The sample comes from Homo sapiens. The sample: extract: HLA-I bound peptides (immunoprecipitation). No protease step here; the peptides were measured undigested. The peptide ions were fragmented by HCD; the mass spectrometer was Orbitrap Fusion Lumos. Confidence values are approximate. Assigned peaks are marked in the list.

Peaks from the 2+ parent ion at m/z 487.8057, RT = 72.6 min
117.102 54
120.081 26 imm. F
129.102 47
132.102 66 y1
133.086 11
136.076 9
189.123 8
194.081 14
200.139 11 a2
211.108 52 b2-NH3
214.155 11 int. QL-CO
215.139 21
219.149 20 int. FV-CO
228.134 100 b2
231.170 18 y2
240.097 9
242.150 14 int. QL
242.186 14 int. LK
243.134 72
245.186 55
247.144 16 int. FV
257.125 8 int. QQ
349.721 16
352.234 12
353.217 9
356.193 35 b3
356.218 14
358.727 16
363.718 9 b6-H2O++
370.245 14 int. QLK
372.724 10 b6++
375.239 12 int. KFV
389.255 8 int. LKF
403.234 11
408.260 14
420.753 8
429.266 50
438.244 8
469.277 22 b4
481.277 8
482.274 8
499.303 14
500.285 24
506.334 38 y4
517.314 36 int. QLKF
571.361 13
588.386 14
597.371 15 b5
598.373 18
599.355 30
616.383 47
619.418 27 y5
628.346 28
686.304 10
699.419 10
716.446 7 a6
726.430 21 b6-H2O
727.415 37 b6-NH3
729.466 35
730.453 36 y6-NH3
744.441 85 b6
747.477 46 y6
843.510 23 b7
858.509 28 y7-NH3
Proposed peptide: VQQLKFVL
Chance of being right: 99%
Modified residues: none; Mass error: +0.8 ppm; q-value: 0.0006; Source protein: Src kinase-associated phosphoprotein 2 (SKAP2, O75563); Location: 211-218; Species: Homo sapiens; Precursor neutral mass: 973.597 Da